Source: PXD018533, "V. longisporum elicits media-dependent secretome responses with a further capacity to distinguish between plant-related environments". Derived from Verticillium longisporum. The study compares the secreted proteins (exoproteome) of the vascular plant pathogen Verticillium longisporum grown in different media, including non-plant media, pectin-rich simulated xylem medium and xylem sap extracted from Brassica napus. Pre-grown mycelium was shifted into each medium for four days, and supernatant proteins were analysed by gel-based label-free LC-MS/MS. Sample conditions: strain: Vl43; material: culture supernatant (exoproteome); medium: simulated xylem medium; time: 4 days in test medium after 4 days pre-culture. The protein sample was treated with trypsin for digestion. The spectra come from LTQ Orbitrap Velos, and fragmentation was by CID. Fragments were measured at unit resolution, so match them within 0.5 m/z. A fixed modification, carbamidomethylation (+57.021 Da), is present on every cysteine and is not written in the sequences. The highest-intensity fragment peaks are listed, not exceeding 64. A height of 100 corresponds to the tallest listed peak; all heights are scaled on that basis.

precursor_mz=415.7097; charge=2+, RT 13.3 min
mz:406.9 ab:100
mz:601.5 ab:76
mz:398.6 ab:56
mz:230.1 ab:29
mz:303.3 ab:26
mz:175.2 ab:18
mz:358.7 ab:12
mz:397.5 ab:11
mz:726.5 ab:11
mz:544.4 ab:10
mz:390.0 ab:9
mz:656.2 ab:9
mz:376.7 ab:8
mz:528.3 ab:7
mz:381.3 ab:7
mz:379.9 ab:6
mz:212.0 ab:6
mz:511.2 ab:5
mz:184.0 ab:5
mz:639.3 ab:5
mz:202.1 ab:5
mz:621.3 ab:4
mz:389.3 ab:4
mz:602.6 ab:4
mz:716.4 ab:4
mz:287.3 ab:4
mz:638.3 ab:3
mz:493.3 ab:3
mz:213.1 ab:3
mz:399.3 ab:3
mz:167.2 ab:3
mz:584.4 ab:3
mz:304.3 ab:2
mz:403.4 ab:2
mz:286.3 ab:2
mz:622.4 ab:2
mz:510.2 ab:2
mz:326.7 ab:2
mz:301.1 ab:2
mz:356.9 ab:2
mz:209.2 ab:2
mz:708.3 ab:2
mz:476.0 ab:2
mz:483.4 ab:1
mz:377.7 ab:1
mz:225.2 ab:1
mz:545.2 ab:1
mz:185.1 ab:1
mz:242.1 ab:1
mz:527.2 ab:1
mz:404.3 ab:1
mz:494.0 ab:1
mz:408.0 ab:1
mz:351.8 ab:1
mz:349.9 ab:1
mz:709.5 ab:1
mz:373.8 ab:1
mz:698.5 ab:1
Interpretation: NDGQLQR
Est. probability: 0.98
Mods: none; Formula: C32H55N13O13; Error: +0.7 ppm; Backbone bonds with an ion: 5 of 6; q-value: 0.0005; Neutral mass: 829.405 Da; Order taken from the database: Q4-L5
Peak identities:
* 175.2 = y1
* 202.1 = a2
* 230.1 = b2
* 287.3 = b3
* 303.3 = y2
* 358.7 = y6^2
* 399.3 = y3-NH3
* 406.9 = precursor-H2O^2
* 511.2 = b5-NH3
* 528.3 = b5
* 544.4 = y4
* 545.2 = y4 iso1
* 584.4 = y5-NH3
* 601.5 = y5
* 602.6 = y5 iso1
* 638.3 = b6-H2O
* 639.3 = b6-NH3
* 716.4 = y6